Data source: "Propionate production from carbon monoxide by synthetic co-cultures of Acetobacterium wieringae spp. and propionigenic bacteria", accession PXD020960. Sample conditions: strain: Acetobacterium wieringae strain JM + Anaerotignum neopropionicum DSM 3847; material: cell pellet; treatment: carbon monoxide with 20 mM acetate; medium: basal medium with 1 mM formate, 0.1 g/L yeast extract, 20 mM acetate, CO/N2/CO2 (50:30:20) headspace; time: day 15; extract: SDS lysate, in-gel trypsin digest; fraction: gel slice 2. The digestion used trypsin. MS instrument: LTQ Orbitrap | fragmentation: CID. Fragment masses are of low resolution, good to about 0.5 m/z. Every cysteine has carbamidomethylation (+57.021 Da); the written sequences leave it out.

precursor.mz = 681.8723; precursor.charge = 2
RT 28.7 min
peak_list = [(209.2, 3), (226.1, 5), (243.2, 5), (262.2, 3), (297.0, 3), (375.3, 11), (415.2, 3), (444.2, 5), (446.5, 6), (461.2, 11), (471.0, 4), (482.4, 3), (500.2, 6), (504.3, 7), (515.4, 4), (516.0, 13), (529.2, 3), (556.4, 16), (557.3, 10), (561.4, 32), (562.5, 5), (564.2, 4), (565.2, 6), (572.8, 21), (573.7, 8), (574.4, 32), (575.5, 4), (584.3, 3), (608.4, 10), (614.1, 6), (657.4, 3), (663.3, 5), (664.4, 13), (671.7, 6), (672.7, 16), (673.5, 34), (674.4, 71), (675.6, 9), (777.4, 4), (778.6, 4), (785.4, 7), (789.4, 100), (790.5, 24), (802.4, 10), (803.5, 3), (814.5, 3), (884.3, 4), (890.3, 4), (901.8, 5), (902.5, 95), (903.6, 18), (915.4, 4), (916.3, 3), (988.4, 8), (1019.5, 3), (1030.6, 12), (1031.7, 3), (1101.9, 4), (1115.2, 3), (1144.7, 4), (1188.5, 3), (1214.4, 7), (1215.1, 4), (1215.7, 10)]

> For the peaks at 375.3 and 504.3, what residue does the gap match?
Gap 129.0: glutamate (E), residue mass 129.0.

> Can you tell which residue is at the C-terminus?
The residue is arginine (R).

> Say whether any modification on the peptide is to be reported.
No, none to report.

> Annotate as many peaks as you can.
  262.2 y2 +SR
  375.3 y3 +I
  504.3 y4 +E
  561.4 y5 +G
  674.4 y6 +L
  789.4 y7 +D
  902.5 y8 +L
  1030.6 y9 +K
  516.0 y9²⁺
  1144.7 y10 +N
  572.8 y10²⁺
  1215.7 y11 +A
  608.4 y11²⁺
  461.2 b4
  574.4 b5 +L
  802.4 b7 +DL
  988.4 b9 +GE
  657.4 y6-NH3
  444.2 b4-NH3
  556.4 b5-H2O
  785.4 b7-NH3
  672.7 precursor-H2O²⁺
  562.5 y5+i
  575.5 b5+i
  675.6 y6+i
  790.5 y7+i
  803.5 b7+i
  903.6 y8+i
  1031.7 y9+i

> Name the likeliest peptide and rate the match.
1. FANKLDLGEISR, 99%

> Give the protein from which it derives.
Dihydrolipoamide acetyltransferase component of pyruvate dehydrogenase complex (LNN31_03925, A0ABY6HGC1, Acetobacterium wieringae), residues 321 to 332; the same sequence is also encoded elsewhere (other genes: 2).

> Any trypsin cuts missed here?
Uncut after K4; total 1.

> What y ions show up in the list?
y2, y3, y4, y5, y6, y7, y8, y9, y10 and y11.